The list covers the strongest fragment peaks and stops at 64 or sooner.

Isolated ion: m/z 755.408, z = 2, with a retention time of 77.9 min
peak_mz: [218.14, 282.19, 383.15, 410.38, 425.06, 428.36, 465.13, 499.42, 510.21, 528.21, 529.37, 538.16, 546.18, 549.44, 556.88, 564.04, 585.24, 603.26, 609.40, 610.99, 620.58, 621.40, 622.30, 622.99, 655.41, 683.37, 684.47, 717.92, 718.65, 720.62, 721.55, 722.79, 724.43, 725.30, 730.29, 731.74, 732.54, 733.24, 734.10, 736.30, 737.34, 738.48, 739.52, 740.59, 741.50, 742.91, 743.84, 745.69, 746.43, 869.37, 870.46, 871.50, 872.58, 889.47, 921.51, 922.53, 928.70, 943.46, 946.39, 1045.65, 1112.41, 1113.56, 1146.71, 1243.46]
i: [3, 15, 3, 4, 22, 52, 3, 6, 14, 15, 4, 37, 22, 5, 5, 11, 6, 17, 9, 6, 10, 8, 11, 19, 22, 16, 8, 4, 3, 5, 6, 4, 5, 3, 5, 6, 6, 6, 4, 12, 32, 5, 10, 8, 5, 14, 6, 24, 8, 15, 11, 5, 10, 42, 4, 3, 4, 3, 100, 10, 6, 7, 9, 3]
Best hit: TVYTVGPATANFIR
Assignment confidence: 0.99
Alternatives: none in contention
Calculated monoisotopic mass: 1508.7987 Da
Bond coverage: 8 of 13
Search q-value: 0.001
Protein match: Uroporphyrinogen-III synthase (HEM4, P06174)
Location: 96-109
Fragment annotation:
| m/z | ion |
|---|---|
| 549.44 | y4 |
| 620.58 | y5 +A |
| 721.55 | y6 +T |
| 889.47 | y8 +PA |
| 946.39 | y9 +G |
| 1045.65 | y10 +V |
| 1146.71 | y11 +T |
| 655.41 | y12++ +Y |
| 465.13 | b4 |
| 564.04 | b5 +V |
| 546.18 | b5-H2O |
| 943.46 | b10-H2O |
| 603.26 | b6-H2O or y5-NH3 |
| 872.58 | b9-H2O or y8-NH3 |
| 746.43 | precursor-H2O++ |

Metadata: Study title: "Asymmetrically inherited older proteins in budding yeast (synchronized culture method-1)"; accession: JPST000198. Organism: Saccharomyces cerevisiae. Sample details: material: daughter cells; treatment: alpha-factor synchronization; time: one cell cycle after G1 release; fraction: fraction 21. Proteolysis: trypsin. The spectra were recorded on LTQ Orbitrap. MS2 resolution: low (0.5 m/z tolerance).